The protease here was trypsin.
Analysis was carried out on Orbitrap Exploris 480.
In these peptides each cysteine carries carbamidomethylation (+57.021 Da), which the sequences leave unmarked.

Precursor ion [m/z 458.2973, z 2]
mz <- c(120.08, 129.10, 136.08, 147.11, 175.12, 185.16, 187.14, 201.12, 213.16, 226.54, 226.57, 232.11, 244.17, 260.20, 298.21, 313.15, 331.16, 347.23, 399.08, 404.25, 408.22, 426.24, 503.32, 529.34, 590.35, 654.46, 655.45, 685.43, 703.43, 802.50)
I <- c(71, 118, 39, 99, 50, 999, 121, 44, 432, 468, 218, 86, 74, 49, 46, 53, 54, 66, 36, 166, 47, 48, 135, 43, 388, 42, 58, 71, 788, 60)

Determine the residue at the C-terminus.
Lysine, symbol K.

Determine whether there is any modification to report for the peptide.
Negative.

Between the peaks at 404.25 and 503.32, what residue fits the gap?
Gap: 99.07 | Match: valine (V) | Residue mass: 99.07

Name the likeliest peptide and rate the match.
LVISVGSLK, probability 99%

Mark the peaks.
- 129.10: y1-18
- 147.11: y1
- 185.16: a2
- 201.12: int IS
- 213.16: b2
- 260.20: y2
- 347.23: y3
- 404.25: y4
- 503.32: y5
- 590.35: y6
- 685.43: y7-18
- 703.43: y7
- 802.50: y8